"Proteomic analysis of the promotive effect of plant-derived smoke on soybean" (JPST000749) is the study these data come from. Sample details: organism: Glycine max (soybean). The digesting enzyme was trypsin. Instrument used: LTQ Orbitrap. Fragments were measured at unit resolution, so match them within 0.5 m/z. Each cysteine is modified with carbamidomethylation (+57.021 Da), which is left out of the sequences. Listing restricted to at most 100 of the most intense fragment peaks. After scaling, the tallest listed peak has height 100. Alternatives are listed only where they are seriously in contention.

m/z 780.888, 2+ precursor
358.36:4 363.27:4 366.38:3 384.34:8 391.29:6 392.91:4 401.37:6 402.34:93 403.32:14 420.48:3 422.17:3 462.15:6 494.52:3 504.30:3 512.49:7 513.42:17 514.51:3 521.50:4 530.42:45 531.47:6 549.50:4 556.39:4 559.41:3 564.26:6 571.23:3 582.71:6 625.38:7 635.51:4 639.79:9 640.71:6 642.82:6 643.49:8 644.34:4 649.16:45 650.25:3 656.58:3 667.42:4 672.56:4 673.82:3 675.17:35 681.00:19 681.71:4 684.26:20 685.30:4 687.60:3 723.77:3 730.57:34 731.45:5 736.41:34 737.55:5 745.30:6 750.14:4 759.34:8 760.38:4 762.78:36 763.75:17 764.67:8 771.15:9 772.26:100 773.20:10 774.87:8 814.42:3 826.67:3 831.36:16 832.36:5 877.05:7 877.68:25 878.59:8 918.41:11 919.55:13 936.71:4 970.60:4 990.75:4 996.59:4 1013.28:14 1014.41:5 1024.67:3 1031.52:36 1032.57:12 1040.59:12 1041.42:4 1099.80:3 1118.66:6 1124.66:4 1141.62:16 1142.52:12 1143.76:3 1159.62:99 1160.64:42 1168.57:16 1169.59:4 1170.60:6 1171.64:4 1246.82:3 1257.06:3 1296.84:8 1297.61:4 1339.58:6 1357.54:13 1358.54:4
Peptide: TYQQYFSLQPTGK, very strong
Modified residues: none; Cleavages seen: 9 of 12; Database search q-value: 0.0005; Observed mass: 1559.761 Da; Residues whose order the peaks leave open: T1-Y2, P10-T11, G12-K13
Ions assigned: {"384.34": "y4-H2O", "402.34": "y4", "403.32": "y4 13C", "504.30": "b4-NH3", "513.42": "y5-NH3", "514.51": "y5-NH3 13C", "530.42": "y5", "531.47": "y5 13C", "625.38": "y6-H2O", "643.49": "y6", "644.34": "y6 13C", "649.16": "y11++", "667.42": "b5-NH3", "684.26": "b5", "685.30": "b5 13C", "730.57": "y7", "731.45": "y7 13C", "772.26": "prec-H2O++", "814.42": "b6-NH3", "831.36": "b6", "832.36": "b6 13C", "877.68": "y8", "878.59": "y8 13C", "918.41": "b7", "1031.52": "b8", "1032.57": "b8 13C", "1040.59": "y9", "1041.42": "y9 13C", "1141.62": "b9-H2O", "1159.62": "b9", "1160.64": "b9 13C", "1168.57": "y10", "1169.59": "y10 13C", "1296.84": "y11", "1339.58": "b11-H2O", "1357.54": "b11", "1358.54": "b11 13C"}